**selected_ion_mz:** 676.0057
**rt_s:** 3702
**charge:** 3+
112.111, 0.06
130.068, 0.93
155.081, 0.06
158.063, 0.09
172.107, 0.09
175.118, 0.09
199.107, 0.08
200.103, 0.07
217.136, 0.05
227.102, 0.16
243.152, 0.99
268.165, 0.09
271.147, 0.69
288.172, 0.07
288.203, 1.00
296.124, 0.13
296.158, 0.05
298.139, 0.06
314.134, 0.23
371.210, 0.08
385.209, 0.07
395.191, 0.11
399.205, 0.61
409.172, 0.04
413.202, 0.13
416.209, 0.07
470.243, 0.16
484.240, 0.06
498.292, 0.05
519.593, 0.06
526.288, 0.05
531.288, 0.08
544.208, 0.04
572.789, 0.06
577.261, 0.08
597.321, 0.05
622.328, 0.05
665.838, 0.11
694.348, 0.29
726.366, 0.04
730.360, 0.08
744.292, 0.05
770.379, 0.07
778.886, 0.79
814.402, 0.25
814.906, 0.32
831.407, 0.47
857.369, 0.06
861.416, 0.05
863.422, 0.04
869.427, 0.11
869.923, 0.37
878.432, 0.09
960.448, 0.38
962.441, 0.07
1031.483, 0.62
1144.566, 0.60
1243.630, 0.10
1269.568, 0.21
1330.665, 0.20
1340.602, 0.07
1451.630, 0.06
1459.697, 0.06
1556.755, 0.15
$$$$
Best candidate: [Delta:H(2)C(2)]-MLQAPESVLAEHYQDLR, very likely, 85%
Mods: an acetaldehyde adduct on the N-terminus; Calculated mass: 2024.9990 Da; Precursor error: -1.8 ppm; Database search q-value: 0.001; Source protein: Nucleoside diphosphate kinase, mitochondrial (NME4, O00746); Position in protein: 73-89; Order taken from the database: Q14-D15
Matched peaks:
ion	m/z
a1	130.068
b1	158.063
int. QA-CO	172.107
y1	175.118
int. PE-CO	199.107
int. QA	200.103
int. PE	227.102
a2	243.152
b2	271.147
y2	288.203
int. PES-H2O	296.124
int. APE	298.139
int. PES	314.134
a3	371.210
b3	399.205
int. PESV	413.202
y6 2+	416.209
b4	470.243
int. PESVL	526.288
y4	531.288
y9 2+	572.789
int. PESVLA	597.321
y10 2+	622.328
y11 2+	665.838
y5	694.348
y12 2+	730.360
y13-NH3 2+	770.379
y13 2+	778.886
y14 2+	814.402
y14 2+ iso1	814.906
y6	831.407
y15-H2O 2+	869.427
y15 2+	878.432
y7	960.448
y8	1031.483
y9	1144.566
y10	1243.630
y11	1330.665
y12	1459.697
y13	1556.755

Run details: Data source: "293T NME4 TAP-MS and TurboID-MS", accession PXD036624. Organism: Homo sapiens. Digestion was done with trypsin. Instrument: Q Exactive HF (fragmentation by HCD).